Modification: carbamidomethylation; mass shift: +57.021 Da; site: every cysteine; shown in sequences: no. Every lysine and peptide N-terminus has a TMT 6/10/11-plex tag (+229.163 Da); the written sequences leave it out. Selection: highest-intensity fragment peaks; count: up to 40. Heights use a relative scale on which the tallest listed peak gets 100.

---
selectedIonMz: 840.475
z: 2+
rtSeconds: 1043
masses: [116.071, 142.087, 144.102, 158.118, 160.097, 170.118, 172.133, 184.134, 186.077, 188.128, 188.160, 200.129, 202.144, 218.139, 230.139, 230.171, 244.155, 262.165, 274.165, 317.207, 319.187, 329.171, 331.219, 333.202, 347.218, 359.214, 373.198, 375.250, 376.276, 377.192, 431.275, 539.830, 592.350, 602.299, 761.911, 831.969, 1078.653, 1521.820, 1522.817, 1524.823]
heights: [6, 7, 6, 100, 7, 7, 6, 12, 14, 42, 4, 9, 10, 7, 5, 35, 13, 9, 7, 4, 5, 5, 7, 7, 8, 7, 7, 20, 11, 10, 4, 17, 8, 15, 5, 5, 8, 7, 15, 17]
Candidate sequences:
1. EQDKESEK, probability 98%
Modifications: only the fixed ones | Theoretical neutral mass: 1678.9346 Da | Bonds covered: 4 of 7 | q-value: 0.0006 | Protein's organism: Mus musculus | Observed mass: 1678.935 Da
Fragment annotation: 230.171 [tag ion] | 331.219 [a1] | 359.214 [b1] | 376.276 [y1] | 539.830 [y5++] | 592.350 [y3] | 602.299 [b3] | 831.969 [prec-NH3++] | 1078.653 [y5]

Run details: Sample: Mus musculus. Sample conditions: strain: C57BL/6 background; material: tibialis anterior muscle; health: mixed: healthy and Duchenne muscular dystrophy models; time: 16 weeks of age; multiplexed genotypes: wild type, mdx, mdx52 (3 mice each); fraction: IEF fraction 46. Proteins were proteolysed with trypsin. Mass spectrometer: Q Exactive. Fragmentation method: HCD.